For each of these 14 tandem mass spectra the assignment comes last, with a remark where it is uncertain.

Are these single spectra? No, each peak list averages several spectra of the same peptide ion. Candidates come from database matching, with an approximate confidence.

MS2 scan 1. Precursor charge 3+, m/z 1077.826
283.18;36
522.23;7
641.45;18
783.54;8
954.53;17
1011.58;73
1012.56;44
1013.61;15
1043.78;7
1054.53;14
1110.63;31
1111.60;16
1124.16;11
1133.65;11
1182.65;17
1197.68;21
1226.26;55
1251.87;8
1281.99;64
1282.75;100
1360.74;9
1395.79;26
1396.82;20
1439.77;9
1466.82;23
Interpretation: FYDSGVLGGAC[Carbamidomethyl]GTDLN[Deamidated]HAITAVGYGTANDGTR [55%]
Peak assignments:
- a2, 283.18
- a6, 641.45
- y9, 954.53
- y10, 1011.58
- y10 13C, 1012.56
- y11, 1110.63
- y11 13C, 1111.60
- y22-H2O^2, 1124.16
- y26^2, 1281.99
- y13, 1282.75
- y14, 1395.79
- y14 13C, 1396.82
- y15, 1466.82

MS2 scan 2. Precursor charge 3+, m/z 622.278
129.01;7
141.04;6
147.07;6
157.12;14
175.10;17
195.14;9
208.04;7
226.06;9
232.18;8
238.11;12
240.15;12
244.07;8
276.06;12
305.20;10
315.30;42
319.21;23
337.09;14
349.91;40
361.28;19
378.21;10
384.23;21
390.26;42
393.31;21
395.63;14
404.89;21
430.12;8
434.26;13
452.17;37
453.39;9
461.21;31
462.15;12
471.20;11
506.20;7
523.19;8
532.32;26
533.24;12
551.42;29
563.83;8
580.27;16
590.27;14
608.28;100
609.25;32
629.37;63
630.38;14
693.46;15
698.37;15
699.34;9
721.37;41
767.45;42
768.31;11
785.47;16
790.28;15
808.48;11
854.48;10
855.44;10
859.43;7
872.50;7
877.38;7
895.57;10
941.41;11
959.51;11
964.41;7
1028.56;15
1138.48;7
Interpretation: HGAADVGLSSSSS[Phospho]PAAASGR [85%] or HGAADVGLSSSS[Phospho]SPAAASGR [15%]
Localization is not certain.
Elemental formula: C71H118N25O32P; Cleavages seen: 15 of 19; Residues the ladder does not order: H1-G2, S11-S13
Peak assignments (top candidate):
- y1-H2O, 157.12
- y1, 175.10
- b2, 195.14
- y2, 232.18
- a3, 238.11
- b6^2, 276.06
- y7^2, 315.30
- y3, 319.21
- b4, 337.09
- y8-H3PO4^2, 349.91
- b8^2, 361.28
- y4, 390.26
- y9-H3PO4^2, 393.31
- b9^2, 404.89
- b5-H2O, 434.26
- b5, 452.17
- y5, 461.21
- y5 13C, 462.15
- y6, 532.32
- b6, 551.42
- y12-H2O^2, 563.83
- a7 or y13-H3PO4^2, 580.27
- b7-H2O, 590.27
- b7, 608.28
- b7 13C, 609.25
- y7, 629.37
- y7 13C, 630.38
- y8-H3PO4, 698.37
- b8, 721.37
- y9-H3PO4, 785.47
- b9 or b18-H2O^2, 808.48
- y10-H3PO4, 872.50
- b10-H2O, 877.38
- b10, 895.57
- y11-H3PO4, 959.51
- b11-H2O, 964.41
- b13-H3PO4, 1138.48

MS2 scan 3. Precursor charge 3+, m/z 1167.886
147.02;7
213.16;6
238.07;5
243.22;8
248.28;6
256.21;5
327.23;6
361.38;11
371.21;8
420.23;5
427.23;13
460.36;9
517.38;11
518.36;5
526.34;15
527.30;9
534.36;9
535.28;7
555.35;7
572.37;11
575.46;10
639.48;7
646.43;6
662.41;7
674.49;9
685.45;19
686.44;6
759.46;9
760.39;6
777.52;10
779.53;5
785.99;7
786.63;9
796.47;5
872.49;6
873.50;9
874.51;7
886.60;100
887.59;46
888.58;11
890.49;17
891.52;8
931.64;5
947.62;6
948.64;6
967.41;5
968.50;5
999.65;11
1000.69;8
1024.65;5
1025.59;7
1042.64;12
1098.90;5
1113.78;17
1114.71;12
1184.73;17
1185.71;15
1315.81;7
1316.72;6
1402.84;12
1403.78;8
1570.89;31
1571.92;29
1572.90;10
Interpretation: GGQQYQDLGPENATENTQPASMANIPDVDVITK [99%]
Elemental formula: C147H233N41O56S; Cleavages seen: 19 of 32; Residues the ladder does not order: G1-Q3, P10-Q18, P19-A20, P26-D27, T32-K33
Peak assignments:
- b3, 243.22
- y2, 248.28
- y3, 361.38
- b4, 371.21
- y4, 460.36
- b5-NH3, 517.38
- b5-NH3 13C, 518.36
- b5, 534.36
- y5, 575.46
- b6, 662.41
- y6, 674.49
- b7-H2O, 759.46
- b7, 777.52
- y15^2, 785.99
- b8-H2O, 872.49
- b8-NH3, 873.50
- y8, 886.60
- y8 13C, 887.59
- b8, 890.49
- b8 13C, 891.52
- b9, 947.62
- y18-H2O^2, 948.64
- y9, 999.65
- y9 13C, 1000.69
- y10, 1113.78
- y10 13C, 1114.71
- y11, 1184.73
- y11 13C, 1185.71
- y12, 1315.81
- y12 13C, 1316.72
- y13, 1402.84
- y13 13C, 1403.78
- y15, 1570.89
- y15 13C, 1571.92

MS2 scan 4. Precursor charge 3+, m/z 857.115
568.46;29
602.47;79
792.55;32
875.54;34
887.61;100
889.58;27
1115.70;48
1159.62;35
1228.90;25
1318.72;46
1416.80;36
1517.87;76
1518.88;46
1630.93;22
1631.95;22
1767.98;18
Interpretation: IM[Oxidation]ATNGVVHLTVSDDLEGVSNILR [90%]
Elemental formula: C109H185N31O38S; Cleavages seen: 8 of 23; Residues the ladder does not order: M2-V8, V12-D14, D15-L16, E17-V19, S20-R24
Peak assignments:
- b11-H2O^2, 568.46
- y5, 602.47
- y16-H2O^2, 875.54
- y8, 887.61
- y10, 1115.70
- y23^2, 1228.90
- y13, 1416.80
- y14, 1517.87
- y14 13C, 1518.88
- y15, 1630.93
- y15 13C, 1631.95
- y16, 1767.98

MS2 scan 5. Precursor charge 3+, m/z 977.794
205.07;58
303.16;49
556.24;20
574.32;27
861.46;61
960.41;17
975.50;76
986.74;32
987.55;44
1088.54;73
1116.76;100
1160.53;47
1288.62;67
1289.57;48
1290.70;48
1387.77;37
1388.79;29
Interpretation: FGFVTM[Oxidation]STAEEAN[Deamidated]AAVEALNGTEVGDRK [50%] or FGFVTM[Oxidation]STAEEANAAVEALN[Deamidated]GTEVGDRK [40%]
Localization is not certain.
Peak assignments (top candidate):
- b2, 205.07
- y2, 303.16
- y5-H2O, 556.24
- y5, 574.32
- y8, 861.46
- y9, 975.50
- y19^2, 987.55
- y10, 1088.54
- y22^2, 1116.76
- y12, 1288.62
- y12 13C, 1289.57
- y25^2, 1290.70
- y13, 1387.77
- y13 13C, 1388.79

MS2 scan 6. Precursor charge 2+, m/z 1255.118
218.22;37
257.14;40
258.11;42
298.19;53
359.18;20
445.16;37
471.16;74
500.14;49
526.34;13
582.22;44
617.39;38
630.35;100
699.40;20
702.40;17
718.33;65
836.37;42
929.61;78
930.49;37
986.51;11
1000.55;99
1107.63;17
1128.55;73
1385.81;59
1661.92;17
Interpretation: ITQQEFTEM[Oxidation]AWQAIVSSPEVAK [90%]
Elemental formula: C111H173N27O37S; Cleavages seen: 8 of 21; Residues the ladder does not order: I1-Q4, E5-T7, E8-M9, A10-W11, I14-S16, S17-V20, A21-K22
Peak assignments:
- y2, 218.22
- b4, 471.16
- y5-NH3, 526.34
- y6, 630.35
- y7-H2O, 699.40
- y9, 929.61
- y9 13C, 930.49
- y10, 1000.55
- b9-NH3, 1107.63
- y11, 1128.55
- y13, 1385.81
- y15, 1661.92

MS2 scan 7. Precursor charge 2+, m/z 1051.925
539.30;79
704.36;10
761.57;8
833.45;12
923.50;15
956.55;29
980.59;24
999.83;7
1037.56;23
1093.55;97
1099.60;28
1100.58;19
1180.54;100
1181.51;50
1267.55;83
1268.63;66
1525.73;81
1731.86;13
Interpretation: GSGGN[Deamidated]GFSGNSSGGGYGYSGGYR [90%]
Elemental formula: C87H119N27O35; Cleavages seen: 5 of 22; Residues the ladder does not order: G1-F7, S8-N10, G13-Y18, S19-R23
Peak assignments:
- y5, 539.30
- b9-H2O, 704.36
- b11, 923.50
- y11, 1093.55
- y12, 1180.54
- y13, 1267.55
- y13 13C, 1268.63
- y16, 1525.73

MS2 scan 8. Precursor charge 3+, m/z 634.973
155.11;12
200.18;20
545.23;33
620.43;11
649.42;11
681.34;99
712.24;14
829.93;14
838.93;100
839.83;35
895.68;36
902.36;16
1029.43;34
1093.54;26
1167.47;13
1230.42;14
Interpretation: IIDSLMHQSM[Oxidation]GEGALER [85%]
Elemental formula: C78H131N23O28S2; Cleavages seen: 6 of 16; Residues the ladder does not order: D3-L5, Q8-E12, G13-R17
Peak assignments:
- y3-H2O^2, 200.18
- y5, 545.23
- y12^2, 681.34
- y15-H2O^2, 829.93
- y15^2, 838.93
- y16^2, 895.68
- y10, 1093.54
- y11, 1230.42

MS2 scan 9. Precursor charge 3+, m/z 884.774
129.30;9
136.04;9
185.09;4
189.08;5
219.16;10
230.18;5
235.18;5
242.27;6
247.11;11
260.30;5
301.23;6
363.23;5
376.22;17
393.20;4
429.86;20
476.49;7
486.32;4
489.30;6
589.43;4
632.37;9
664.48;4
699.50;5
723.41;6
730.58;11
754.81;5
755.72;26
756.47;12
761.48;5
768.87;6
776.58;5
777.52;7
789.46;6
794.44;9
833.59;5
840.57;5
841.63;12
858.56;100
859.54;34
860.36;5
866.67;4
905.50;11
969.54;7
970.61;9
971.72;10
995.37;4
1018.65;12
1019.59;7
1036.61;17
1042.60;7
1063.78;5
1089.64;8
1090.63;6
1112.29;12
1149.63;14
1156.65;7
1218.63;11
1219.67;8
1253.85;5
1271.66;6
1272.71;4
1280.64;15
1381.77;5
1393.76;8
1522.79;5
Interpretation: GMLQPHQIIAEYN[Deamidated]NAIPEAEREK [85%] or GMLQPHQIIAEYNN[Deamidated]AIPEAEREK [10%]
Localization is not certain.
Elemental formula: C115H182N32O38S; Cleavages seen: 16 of 22; Species: Zea mays; Residues the ladder does not order: G1-M2, L3-Q4, Q7-I8, A19-E22
Peak assignments (top candidate):
- imm. Y, 136.04
- b2, 189.08
- y7^2, 429.86
- y8^2, 486.32
- y5, 632.37
- b6, 664.48
- y6, 761.48
- y7-H2O, 840.57
- b15^2, 841.63
- y7, 858.56
- y7 13C, 859.54
- b8, 905.50
- y8, 971.72
- y17^2, 995.37
- b9, 1018.65
- b9 13C, 1019.59
- y9, 1042.60
- y18^2, 1063.78
- b10, 1089.64
- b10 13C, 1090.63
- y19^2, 1112.29
- y10, 1156.65
- b11, 1218.63
- b11 13C, 1219.67
- b22^2, 1253.85
- y11, 1271.66
- y11 13C, 1272.71
- b12, 1381.77

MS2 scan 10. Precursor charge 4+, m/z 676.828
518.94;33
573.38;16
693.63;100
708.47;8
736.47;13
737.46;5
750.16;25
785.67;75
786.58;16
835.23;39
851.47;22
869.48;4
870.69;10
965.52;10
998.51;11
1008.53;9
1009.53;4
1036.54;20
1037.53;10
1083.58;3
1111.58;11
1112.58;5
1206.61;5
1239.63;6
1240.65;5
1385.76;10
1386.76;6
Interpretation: GRGGSTGYDNAVALPAGGRGDEEELQK [90%]
Elemental formula: C111H178N36O43; Cleavages seen: 8 of 26; Residues the ladder does not order: G1-G7, P15-K27
Peak assignments:
- b11^2, 518.94
- b7, 573.38
- y13^2, 693.63
- a8, 708.47
- b8, 736.47
- b8 13C, 737.46
- y14^2, 750.16
- y15^2, 785.67
- y16^2, 835.23
- b9, 851.47
- y17^2 or b19-H2O^2, 870.69
- b10, 965.52
- a11, 1008.53
- b11, 1036.54
- b11 13C, 1037.53
- b13, 1206.61
- y13, 1385.76
- y13 13C, 1386.76

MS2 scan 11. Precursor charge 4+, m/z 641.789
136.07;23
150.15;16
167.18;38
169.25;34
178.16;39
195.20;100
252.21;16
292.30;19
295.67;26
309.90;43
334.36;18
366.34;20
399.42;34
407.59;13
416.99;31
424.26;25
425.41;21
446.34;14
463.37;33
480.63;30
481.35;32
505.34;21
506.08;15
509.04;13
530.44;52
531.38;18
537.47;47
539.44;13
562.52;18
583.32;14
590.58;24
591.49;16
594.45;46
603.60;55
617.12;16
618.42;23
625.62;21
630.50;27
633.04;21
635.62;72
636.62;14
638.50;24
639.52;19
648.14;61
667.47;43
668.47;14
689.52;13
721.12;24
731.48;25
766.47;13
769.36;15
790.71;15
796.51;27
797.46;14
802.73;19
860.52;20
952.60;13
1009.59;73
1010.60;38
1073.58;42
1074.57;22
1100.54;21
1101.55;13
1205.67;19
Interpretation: GHGATGHVDQYGN[Deamidated]PVGGVEHGTGGM[Oxidation]R [75%] or GHGATGHVDQ[Deamidated]YGNPVGGVEHGTGGM[Oxidation]R [20%]
Localization is not certain.
Peak assignments (top candidate):
- imm. Y, 136.07
- a2, 167.18
- b2, 195.20
- b3, 252.21
- b7^2, 309.90
- y7^2, 366.34
- b9^2, 416.99
- b5, 424.26
- b6-H2O, 463.37
- b6, 481.35
- y10^2, 509.04
- y5 or y11^2, 537.47
- b11^2, 562.52
- y6, 594.45
- b7, 618.42
- y13^2, 635.62
- b13^2, 648.14
- y7, 731.48
- y8, 860.52
- y11, 1073.58
- y11 13C, 1074.57

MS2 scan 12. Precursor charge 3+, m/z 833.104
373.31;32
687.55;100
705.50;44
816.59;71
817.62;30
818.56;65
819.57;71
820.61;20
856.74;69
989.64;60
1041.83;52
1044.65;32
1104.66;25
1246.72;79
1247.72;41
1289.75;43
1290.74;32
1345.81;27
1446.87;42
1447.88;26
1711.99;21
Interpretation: IMATNGVVHQTVSDDLEGVSAILK [90%]
Elemental formula: C107H181N29O37S; Cleavages seen: 8 of 23; Residues the ladder does not order: I1-V8, H9-Q10, S13-D14, D15-L16, G18-A21, I22-K24
Peak assignments:
- y3, 373.31
- y7, 687.55
- y8, 816.59
- y8 13C, 817.62
- y16^2, 856.74
- y10, 1044.65
- y12, 1246.72
- y12 13C, 1247.72
- y13, 1345.81
- y14, 1446.87
- y14 13C, 1447.88
- y16, 1711.99

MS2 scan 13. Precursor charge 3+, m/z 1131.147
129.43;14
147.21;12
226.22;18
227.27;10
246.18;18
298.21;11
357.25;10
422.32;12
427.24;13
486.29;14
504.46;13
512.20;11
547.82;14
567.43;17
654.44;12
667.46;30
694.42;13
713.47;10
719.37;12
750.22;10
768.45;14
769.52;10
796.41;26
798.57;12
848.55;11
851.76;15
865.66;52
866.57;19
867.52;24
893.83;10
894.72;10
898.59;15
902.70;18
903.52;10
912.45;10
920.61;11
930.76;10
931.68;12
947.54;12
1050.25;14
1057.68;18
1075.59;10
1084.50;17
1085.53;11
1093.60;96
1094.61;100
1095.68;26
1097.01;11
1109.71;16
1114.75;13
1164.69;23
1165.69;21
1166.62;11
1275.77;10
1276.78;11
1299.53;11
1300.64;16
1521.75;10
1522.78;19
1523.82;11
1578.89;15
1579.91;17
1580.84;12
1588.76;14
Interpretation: IGQHMSGGGSGDSQ[Deamidated]SGSGPQGGGDQAPEAEYEEVK [60%] or IGQHMSGGGSGDSQSGSGPQ[Deamidated]GGGDQAPEAEYEEVK [25%] or IGQHMSGGGSGDSQSGSGPQGGGDQ[Deamidated]APEAEYEEVK [10%]
Localization is not certain.
Peak assignments (top candidate):
- y1, 147.21
- y2, 246.18
- y4, 504.46
- b5, 567.43
- b6, 654.44
- y5, 667.46
- b7-NH3 or b15^2, 694.42
- b8, 768.45
- y6, 796.41
- y7, 867.52
- b20-H2O^2, 898.59
- y17^2, 902.70
- b10, 912.45
- y9-H2O, 1075.59
- b12, 1084.50
- b12 13C, 1085.53
- y9, 1093.60
- b25^2, 1114.75
- y10, 1164.69
- y10 13C, 1165.69
- b14, 1300.64
- y14, 1521.75
- y15, 1578.89
- y15 13C, 1579.91
- b18, 1588.76

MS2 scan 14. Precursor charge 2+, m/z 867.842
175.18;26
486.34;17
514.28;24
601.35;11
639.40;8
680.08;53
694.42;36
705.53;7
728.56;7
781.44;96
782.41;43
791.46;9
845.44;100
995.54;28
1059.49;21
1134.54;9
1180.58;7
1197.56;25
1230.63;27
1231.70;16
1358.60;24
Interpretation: FDNPSDDVSTGM[Oxidation]MM[Oxidation]R [35%] or FDNPSDDVSTGM[Oxidation]M[Oxidation]MR [35%] or FDNPSDDVSTGMM[Oxidation]M[Oxidation]R [20%]
Localization is not certain.
Peak assignments (top candidate):
- y1, 175.18
- y5-H2O, 639.40
- y12^2, 680.08
- b7, 791.46
- y7, 845.44
- y9, 1059.49
- y12, 1358.60

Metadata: The sample analysed here came from Zea mays. Fragmentation method: HCD. Expect fragment mass errors of up to 0.5 m/z.